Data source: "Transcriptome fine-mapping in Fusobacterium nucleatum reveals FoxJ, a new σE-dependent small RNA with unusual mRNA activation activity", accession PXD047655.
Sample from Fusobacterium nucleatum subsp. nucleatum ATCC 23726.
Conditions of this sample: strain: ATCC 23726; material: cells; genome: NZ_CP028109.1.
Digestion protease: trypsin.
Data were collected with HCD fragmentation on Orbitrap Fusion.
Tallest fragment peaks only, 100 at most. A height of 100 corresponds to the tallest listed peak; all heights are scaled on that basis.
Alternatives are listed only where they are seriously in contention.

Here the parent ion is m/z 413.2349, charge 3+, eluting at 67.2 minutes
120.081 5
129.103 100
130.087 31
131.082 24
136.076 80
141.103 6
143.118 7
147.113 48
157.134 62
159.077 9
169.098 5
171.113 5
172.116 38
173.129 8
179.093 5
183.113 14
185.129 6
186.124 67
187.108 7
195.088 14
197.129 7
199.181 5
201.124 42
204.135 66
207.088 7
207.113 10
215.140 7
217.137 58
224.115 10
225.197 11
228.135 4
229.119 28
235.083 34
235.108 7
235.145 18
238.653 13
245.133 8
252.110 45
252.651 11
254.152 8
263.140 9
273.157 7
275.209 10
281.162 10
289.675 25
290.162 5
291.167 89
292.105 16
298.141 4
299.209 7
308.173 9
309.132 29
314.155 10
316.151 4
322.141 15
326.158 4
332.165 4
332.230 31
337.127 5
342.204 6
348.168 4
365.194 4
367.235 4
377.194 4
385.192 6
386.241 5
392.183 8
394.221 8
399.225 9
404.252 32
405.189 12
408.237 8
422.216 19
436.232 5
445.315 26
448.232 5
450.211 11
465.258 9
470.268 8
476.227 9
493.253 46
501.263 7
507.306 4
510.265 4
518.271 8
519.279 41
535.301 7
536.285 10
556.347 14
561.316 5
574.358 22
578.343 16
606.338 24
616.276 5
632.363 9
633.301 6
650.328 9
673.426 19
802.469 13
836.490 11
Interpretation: AINHGLIDLSGK
Confidence: 0.99
Formula: C54H92N16O17 | Calculated monoisotopic mass: 1236.6826 Da | Precursor mass error: +0.2 ppm | Explained intensity: 47% | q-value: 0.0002 | Source protein: Autotransporter beta-domain protein (HMPREF0397_0697, D5RBW2) | Observed mass: 1236.683 Da | Order not fixed by the main ion series: A1-I2
Assigned peaks:
m/z 129.103: y_1-H2O
m/z 130.087: y_1-NH3
m/z 147.113: y_1
m/z 157.134: a_2
m/z 185.129: b_2
m/z 186.124: y_2-H2O
m/z 187.108: y_2-NH3
m/z 204.135: y_2
m/z 273.157: y_3-H2O
m/z 281.162: b_3-H2O
m/z 291.167: y_3
m/z 298.141: int DLS-H2O
m/z 308.173: y_6-NH3 2+
m/z 309.132: int NHG
m/z 316.151: int DLS
m/z 342.204: int LID
m/z 365.194: int INH
m/z 386.241: y_4-H2O
m/z 399.225: int GLID
m/z 404.252: y_4
m/z 408.237: a_4
m/z 422.216: int INHG
m/z 436.232: b_4
m/z 465.258: a_5
m/z 470.268: y_9 2+
m/z 476.227: b_5-NH3
m/z 493.253: b_5
m/z 501.263: y_5-H2O
m/z 519.279: y_5
m/z 578.343: a_6
m/z 606.338: b_6
m/z 632.363: y_6
m/z 802.469: y_8
Apparently also in the isolation window: MLSAYVEIGKK, 3+, precursor 413.57. Ions: b_2 245.133, y_2 275.209, b_3 332.165, y_3 332.230, y_4 445.315, y_5 574.358, y_6 673.426, y_7 836.490